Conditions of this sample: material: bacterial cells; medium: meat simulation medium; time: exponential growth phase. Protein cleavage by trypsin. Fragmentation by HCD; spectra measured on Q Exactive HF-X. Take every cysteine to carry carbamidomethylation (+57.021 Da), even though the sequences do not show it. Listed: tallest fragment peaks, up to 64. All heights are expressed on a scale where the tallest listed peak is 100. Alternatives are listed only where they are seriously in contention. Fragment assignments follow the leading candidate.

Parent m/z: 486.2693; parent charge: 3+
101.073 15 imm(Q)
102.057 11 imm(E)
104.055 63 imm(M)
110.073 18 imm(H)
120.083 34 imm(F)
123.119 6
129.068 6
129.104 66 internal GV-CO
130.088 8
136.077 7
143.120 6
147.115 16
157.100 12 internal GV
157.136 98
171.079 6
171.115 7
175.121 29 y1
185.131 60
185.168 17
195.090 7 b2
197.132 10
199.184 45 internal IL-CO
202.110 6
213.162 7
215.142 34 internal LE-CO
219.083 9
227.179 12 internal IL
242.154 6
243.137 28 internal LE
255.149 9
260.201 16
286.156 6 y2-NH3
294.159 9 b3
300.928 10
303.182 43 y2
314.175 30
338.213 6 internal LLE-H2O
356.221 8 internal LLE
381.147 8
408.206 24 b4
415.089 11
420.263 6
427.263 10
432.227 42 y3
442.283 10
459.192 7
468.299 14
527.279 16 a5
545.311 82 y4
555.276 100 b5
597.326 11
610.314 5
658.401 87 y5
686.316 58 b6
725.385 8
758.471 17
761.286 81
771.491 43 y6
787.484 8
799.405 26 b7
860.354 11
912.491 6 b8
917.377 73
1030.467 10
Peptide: HGVNFMILLEQR
Estimated confidence: firm
Mods: none | Formula: C65H105N19O17S | Backbone bonds with an ion: 10 of 11 | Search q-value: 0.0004